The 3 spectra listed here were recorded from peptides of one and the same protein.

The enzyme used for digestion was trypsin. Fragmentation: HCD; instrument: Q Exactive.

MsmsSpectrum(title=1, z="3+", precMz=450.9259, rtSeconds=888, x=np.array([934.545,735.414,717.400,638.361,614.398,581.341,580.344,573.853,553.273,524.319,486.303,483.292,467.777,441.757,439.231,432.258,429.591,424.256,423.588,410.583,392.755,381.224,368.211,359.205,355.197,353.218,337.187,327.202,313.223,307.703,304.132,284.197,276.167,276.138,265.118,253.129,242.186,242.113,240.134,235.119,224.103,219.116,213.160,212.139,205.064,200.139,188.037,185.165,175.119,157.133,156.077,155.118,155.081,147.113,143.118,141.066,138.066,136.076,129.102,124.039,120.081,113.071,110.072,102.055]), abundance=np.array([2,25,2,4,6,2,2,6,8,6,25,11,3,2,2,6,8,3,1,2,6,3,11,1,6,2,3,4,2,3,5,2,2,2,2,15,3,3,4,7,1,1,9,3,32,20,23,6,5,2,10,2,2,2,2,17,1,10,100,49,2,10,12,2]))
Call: GM(ox)VLAKPGSIKPH
Confidence: 99%
Peaks accounted for: 205.064 (b2), 735.414 (y7), 141.066 (b2-CH4SO), 253.129 (y2), 110.072 (imm. H), 368.211 (y7^2), 483.292 (int. PGSIK), 156.077 (y1), 429.591 (prec-CH4SO^3), 235.119 (y2-H2O), 524.319 (y10^2), 355.197 (int. PGSI), 432.258 (y8^2), 573.853 (y11^2), 304.132 (b3), 240.134 (b3-CH4SO), 638.361 (y6), 467.777 (y9^2), 381.224 (y3), 242.113 (int. PGS), 424.256 (b5-CH4SO), 284.197 (int. VLA), 717.400 (y7-H2O), 313.223 (int. LAK), 934.545 (y9), 353.218 (b4-CH4SO), 581.341 (y5), 580.344 (int. PGSIKP), 276.138 (a3), 138.066 (y1-H2O), 359.205 (y7-H2O^2), 224.103 (int. PGS-H2O)

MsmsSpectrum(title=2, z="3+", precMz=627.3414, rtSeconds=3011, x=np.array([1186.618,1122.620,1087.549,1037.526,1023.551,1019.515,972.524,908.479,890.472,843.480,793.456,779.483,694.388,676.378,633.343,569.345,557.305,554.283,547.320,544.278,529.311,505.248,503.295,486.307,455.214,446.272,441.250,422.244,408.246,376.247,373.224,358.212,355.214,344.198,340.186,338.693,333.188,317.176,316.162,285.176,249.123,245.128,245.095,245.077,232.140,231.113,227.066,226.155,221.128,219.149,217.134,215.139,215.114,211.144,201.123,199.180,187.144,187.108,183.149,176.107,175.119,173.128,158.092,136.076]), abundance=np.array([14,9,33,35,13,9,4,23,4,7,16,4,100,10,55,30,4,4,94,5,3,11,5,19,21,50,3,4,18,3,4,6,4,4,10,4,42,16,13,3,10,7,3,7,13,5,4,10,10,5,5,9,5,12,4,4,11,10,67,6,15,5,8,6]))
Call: KPFLM(ox)PIEDVFTITGR
Confidence: 99%
Peaks accounted for: 694.388 (y6), 547.320 (y5), 183.149 (int. PI-CO), 633.343 (b5), 446.272 (y4), 333.188 (y3), 1037.526 (y9), 1087.549 (b9), 569.345 (b5-CH4SO), 908.479 (y8), 455.214 (int. PIED), 486.307 (b4), 317.176 (b5^2), 793.456 (y7), 175.119 (y1), 1186.618 (b10), 232.140 (y2), 1023.551 (b9-CH4SO), 316.162 (y3-NH3), 211.144 (int. PI), 505.248 (int. PFLM(ox)), 187.144 (int. TI-CO), 249.123 (int. FT), 676.378 (y6-H2O), 221.128 (int. FT-CO), 226.155 (b2), 340.186 (int. PIE), 215.139 (int. TI), 1122.620 (b10-CH4SO), 1019.515 (y9-H2O), 158.092 (y1-NH3), 245.128 (int. PF), 843.480 (b7), 245.077 (int. ED), 358.212 (int. PFL), 215.114 (y2-NH3), 217.134 (int. PF-CO), 231.113 (int. FT-H2O), 544.278 (b9^2), 227.066 (int. ED-H2O), 972.524 (b8), 338.693 (y6-H2O^2), 355.214 (b3-H2O), 779.483 (b7-CH4SO), 422.244 (b7^2), 554.283 (int. PIEDV), 373.224 (b3), 890.472 (y8-H2O), 529.311 (y5-H2O), 245.095 (int. M(ox)P)

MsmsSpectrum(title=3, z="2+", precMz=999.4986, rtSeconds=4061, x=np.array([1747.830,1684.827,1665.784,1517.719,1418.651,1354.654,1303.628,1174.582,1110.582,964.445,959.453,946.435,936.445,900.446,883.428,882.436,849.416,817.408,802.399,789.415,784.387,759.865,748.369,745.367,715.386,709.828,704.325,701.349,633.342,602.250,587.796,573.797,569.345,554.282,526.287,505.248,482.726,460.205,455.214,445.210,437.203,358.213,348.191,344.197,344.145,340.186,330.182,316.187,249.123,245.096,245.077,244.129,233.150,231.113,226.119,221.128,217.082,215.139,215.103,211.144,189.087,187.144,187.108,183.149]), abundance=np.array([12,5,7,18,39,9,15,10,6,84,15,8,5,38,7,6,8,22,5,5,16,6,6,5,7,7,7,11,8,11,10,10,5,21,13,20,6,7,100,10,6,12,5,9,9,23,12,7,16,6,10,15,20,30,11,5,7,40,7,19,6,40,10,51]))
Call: DTDKPFLM(ox)PIEDVFTIT
Confidence: 99%
Peaks accounted for: 455.214 (int. PIED), 964.445 (b8), 215.139 (y2-H2O), 1418.651 (b12), 900.446 (b8-CH4SO), 340.186 (int. PIE), 817.408 (b7), 554.282 (int. PIEDV), 233.150 (y2), 505.248 (int. PFLM(ox)), 1517.719 (b13), 1303.628 (b11), 1747.830 (b15-H2O), 358.213 (int. PFL), 330.182 (int. VFT-H2O), 701.349 (int. PIEDVF), 1174.582 (b10), 587.796 (b10^2), 1354.654 (b12-CH4SO), 344.145 (int. EDV), 946.435 (b8-H2O), 316.187 (y3-H2O), 704.325 (b6), 460.205 (b4), 715.386 (int. PFLM(ox)PI), 709.828 (b12^2), 883.428 (b15^2), 217.082 (b2), 482.726 (b8^2), 189.087 (a2), 1110.582 (b10-CH4SO), 789.415 (a7), 936.445 (a8), 348.191 (int. VFT)

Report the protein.
Elongation factor Tu (tufA, F4LRF2, Tepidanaerobacter acetatoxydans).

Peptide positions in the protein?
DTDKPFLMPIEDVFTIT (211-227), KPFLMPIEDVFTITGR (214-229), GMVLAKPGSIKPH (296-308).

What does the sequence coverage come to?
32 of the 401 residues, or 8%.